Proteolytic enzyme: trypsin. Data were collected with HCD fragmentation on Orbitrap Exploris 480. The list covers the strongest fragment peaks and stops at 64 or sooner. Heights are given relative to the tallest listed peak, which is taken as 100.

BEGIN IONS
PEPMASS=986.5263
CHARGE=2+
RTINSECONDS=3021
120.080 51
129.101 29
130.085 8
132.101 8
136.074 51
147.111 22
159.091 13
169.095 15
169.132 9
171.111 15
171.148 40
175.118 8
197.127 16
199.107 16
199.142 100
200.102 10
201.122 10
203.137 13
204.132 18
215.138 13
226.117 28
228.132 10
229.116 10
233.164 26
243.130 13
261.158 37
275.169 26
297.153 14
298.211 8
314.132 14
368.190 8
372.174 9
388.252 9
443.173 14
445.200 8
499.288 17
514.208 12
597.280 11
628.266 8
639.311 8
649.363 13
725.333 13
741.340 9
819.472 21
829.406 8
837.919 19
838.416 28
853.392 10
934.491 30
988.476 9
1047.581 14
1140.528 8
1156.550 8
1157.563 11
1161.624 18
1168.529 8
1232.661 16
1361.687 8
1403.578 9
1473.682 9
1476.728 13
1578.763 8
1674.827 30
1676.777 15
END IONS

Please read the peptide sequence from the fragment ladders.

Since the precursor at m/z 986.5263 has charge 2+, its neutral mass is 1971.038 Da.

y series, C-terminal residue first, counted from water plus a proton (19.018):
y1 147.111: +128.093 = K
y2 204.132: +57.021 = G
y3 275.169: +71.037 = A
y4 388.252: +113.083 = L/I
y6 649.363: +261.111 = possibly F + N (order not shown)
y8 819.472: +170.109 = possibly A + V, or G + L/I (order not shown)
y9 934.491: +115.019 = D
y10 1047.581: +113.090 = L/I
y11 1161.624: +114.043 = N
y12 1232.661: +71.037 = A
y13 1361.687: +129.026 = E
y14 1476.728: +115.041 = D
y16 1674.827: +198.099 = possibly P + T (order not shown)
Step from the last y ion to MH+: 297.22 = a gap of unknown composition

b series read N-terminus first; origin at a proton (1.007):
b2 199.142: +198.135 = a mass that would fit V + V
b3 298.211: +99.069 = V

So far the sequence reads [gap 198.135]V[gap 198.099]DEANLD[gap 170.109][gap 261.111]LAGK, with masses in place of the unread parts. L is written for L/I.

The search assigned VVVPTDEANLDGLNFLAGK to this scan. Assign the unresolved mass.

The gap of 198.135 is VV, calculated 198.137.
The gap of 198.099 is PT, calculated 198.100.
The gap of 170.109 is GL, calculated 170.106.
The gap of 261.111 is NF, calculated 261.111.
Peptide mass: 1971.031 Da (calculated).

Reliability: 99%
Peak annotations: imm F 120.080 | y1-18 129.101 | y1-17 130.085 | y1 147.111 | internal VP-28 169.132 | internal GL 171.111 | a2 171.148 | internal VP 197.127 | internal PT 199.107 | b2 199.142 | internal LD-28 201.122 | y2 204.132 | internal NL 228.132 | internal LD 229.116 | internal FL-28 233.164 | internal FL 261.158 | y3 275.169 | b3 298.211 | internal PTD 314.132 | y4 388.252 | internal PTDE 443.173 | internal PTDEA 514.208 | y6 649.363 | y8 819.472 | y16-17^2 829.406 | y16^2 837.919 | y16^2 iso1 838.416 | y9 934.491 | y10 1047.581 | y11 1161.624 | y12 1232.661 | y13 1361.687 | y14 1476.728 | y16 1674.827